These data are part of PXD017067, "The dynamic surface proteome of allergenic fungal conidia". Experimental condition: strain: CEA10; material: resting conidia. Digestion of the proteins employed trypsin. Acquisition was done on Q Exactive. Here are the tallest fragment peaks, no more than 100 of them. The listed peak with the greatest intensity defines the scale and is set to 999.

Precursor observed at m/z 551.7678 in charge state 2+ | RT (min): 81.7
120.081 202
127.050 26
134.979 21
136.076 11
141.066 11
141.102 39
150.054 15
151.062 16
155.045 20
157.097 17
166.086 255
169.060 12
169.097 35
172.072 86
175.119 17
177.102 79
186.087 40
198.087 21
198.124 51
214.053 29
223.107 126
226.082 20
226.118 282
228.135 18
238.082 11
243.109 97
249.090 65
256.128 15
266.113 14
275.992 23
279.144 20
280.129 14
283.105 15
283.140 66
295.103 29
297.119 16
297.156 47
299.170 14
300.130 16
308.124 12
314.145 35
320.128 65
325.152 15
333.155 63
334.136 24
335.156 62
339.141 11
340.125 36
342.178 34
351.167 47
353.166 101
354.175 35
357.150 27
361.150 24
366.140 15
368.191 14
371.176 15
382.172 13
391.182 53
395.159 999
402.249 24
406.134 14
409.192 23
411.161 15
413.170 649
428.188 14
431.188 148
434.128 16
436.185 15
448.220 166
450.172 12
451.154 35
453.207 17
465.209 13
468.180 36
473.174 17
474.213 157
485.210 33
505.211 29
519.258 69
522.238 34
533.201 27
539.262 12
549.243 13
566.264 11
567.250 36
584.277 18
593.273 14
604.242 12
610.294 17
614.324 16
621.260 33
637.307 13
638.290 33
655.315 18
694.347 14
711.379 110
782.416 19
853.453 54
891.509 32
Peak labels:
ion	m/z
y1 +F	166.086
y2 +G	223.107
y3 +Q	351.167
y4 +P	448.220
y5 +A	519.258
b2 +GN	172.072
b3 +A	243.109
b4 +N	357.150
b5 +Q	485.210
b6 +V	584.277
b7 +A	655.315
y3-H2O	333.155
y3-NH3	334.136
y4-NH3	431.188
b2-NH3	155.045
b3-NH3	226.082
b4-H2O	339.141
b4-NH3	340.125
b5-NH3	468.180
b6-H2O	566.264
b6-NH3	567.250
b7-H2O	637.307
b7-NH3	638.290
PQG internal	283.140
APQ internal	297.156
QVA internal	299.170
NAN internal	300.130
ANQ internal	314.145
NQV internal	342.178
APQG internal	354.175
NANQ internal	428.188
imm(F)	120.081
Suggested sequence: GNANQVAPQGF (0.99)
PTMs: none; Chemical formula: C47H71N15O16; Calculated monoisotopic mass: 1101.5203 Da; Precursor error: +0.7 ppm; Backbone bonds with an ion: 9 of 10; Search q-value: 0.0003; From protein: Uncharacterized protein (AFUA_4G09310, Q4WPH8); Protein positions: 214-224; Observed mass: 1101.521 Da